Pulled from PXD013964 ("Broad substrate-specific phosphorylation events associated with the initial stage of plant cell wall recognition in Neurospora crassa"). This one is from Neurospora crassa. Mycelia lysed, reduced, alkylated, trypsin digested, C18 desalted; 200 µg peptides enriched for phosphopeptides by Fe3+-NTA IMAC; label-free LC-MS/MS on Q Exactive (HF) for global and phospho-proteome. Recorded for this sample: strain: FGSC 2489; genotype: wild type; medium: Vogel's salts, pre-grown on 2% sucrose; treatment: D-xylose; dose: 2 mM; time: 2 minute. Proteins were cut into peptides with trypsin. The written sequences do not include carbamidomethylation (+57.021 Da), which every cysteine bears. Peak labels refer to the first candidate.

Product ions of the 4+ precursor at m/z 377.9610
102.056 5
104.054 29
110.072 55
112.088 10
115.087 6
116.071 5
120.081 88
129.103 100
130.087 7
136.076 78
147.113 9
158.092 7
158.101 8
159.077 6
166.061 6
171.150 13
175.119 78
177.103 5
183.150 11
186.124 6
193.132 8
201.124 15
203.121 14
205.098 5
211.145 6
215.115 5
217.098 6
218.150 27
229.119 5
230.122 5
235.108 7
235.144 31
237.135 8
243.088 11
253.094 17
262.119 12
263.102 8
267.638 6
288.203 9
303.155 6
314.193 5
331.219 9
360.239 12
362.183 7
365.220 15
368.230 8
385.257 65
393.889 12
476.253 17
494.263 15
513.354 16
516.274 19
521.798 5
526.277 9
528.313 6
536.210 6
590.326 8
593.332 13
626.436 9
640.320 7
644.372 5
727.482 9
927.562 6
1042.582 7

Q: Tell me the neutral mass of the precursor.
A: The calculation (m/z − 1.00728) × 4 returns 1507.815 Da.

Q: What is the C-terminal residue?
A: Arginine, i.e. R.

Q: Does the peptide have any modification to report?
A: No, none.

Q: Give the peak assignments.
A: 175.119 = y_1; 385.257 = y_3; 110.072 = Imm-H; 104.054 = Imm-M; 513.354 = y_4; 203.121 = a_2; 393.889 = y_10 3+; 112.088 = Imm-R-NH3; 288.203 = y_2; 727.482 = y_6; 626.436 = y_5; 590.326 = y_10 2+; 193.132 = y_3 2+; 368.230 = y_3-NH3; 158.092 = y_1-NH3; 1042.582 = y_9; 927.562 = y_8; 521.798 = y_9 2+; 102.056 = Imm-E

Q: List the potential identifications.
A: MVVHDAETLKPLR
Estimated probability: 99%

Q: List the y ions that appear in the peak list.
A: y1, y2, y3, y4, y5, y6, y8, y9 and y10.

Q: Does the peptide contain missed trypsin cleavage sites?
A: None present.